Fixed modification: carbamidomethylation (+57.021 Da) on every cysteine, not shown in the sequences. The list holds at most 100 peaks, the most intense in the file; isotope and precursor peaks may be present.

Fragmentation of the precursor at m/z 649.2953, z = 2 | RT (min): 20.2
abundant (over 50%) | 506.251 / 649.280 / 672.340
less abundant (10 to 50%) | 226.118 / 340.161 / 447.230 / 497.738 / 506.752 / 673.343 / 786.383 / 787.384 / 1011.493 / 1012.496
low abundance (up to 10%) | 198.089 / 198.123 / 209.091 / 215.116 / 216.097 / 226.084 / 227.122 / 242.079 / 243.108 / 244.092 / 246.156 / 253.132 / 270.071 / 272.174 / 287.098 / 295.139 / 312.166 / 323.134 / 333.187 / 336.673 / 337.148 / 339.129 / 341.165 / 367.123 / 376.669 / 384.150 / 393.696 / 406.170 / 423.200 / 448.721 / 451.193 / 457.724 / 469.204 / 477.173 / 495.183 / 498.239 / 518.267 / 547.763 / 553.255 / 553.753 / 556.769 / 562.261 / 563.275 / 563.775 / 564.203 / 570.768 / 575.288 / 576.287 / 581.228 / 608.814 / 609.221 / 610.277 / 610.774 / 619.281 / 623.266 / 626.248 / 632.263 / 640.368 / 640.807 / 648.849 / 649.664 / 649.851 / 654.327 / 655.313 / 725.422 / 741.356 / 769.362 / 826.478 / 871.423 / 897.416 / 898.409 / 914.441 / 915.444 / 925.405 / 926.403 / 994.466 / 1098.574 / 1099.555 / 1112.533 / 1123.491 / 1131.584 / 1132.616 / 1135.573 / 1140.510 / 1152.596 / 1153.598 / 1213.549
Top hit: (+43.01)-NEPQNPGANSAR
Certainty: 0.99
Formula: C50H80N20O21
Calculated monoisotopic mass: 1296.5807 Da
Protein's organism: Homo sapiens
Precursor neutral mass: 1296.576 Da
Order not fixed by the main ion series: A11-R12
Interpreted peaks: PQ-CO internal = 198.123 | PQ internal = 226.118 | PQ internal M+1 = 227.122 | QN internal = 243.108 | y2 = 246.156 | b2-NH3 = 270.071 | b2 = 287.098 | y3 = 333.187 | y7++ = 336.673 | PQN internal = 340.161 | PQN internal M+1 = 341.165 | b3-NH3 = 367.123 | b3 = 384.150 | y8++ = 393.696 | y4 = 447.230 | y9-H2O++ = 448.721 | y9++ = 457.724 | EPQN internal = 469.204 | b4-NH3 = 495.183 | y10-NH3++ = 497.738 | y10-NH3++ M+1 = 498.239 | y10++ = 506.251 | y10++ M+1 = 506.752 | y5 = 518.267 | y11-NH3++ = 562.261 | y11++ = 570.768 | y6 = 575.288 | y6 M+1 = 576.287 | b5-NH3 = 609.221 | b5 = 626.248 | y7-H2O = 654.327 | y7-NH3 = 655.313 | y7 = 672.340 | y7 M+1 = 673.343 | y8-NH3 = 769.362 | y8 = 786.383 | y8 M+1 = 787.384 | y9-NH3 = 897.416 | y9 = 914.441 | y9 M+1 = 915.444 | y10-NH3 = 994.466 | y10 = 1011.493 | y10 M+1 = 1012.496

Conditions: Species sampled: Homo sapiens. Sample details: strain: BT-474; material: cultured breast cancer cells; extract: full proteome, hydrophilic strong anion exchange fractionation; fraction: 4. Protein cleavage by trypsin. Peptide fragmentation: HCD.